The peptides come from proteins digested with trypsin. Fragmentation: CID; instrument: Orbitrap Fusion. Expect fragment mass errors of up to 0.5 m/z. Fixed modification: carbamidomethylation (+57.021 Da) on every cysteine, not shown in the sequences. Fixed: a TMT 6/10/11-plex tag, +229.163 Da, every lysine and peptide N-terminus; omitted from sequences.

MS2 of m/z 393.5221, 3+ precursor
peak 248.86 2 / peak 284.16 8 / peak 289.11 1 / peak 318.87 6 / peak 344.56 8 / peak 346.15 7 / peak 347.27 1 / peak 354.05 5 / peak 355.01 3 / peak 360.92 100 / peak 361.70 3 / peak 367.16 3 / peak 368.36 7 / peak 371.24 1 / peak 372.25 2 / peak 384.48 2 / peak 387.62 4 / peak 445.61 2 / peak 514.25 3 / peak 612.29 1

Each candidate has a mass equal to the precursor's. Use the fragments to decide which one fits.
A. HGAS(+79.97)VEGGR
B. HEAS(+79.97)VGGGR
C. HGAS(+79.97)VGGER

Answer: B
Matched b and y ion counts: 3 for A, 7 for B and 2 for C.

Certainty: high, 99%
Assigned peaks:
360.92,parent-H3PO4+++
284.16,b3++
346.15,y4+
368.36,b5-H3PO4++
318.87,b4-H3PO4++
514.25,y6-H3PO4+
367.16,b1+
445.61,b6++
248.86,b2++
612.29,y6+
289.11,y3+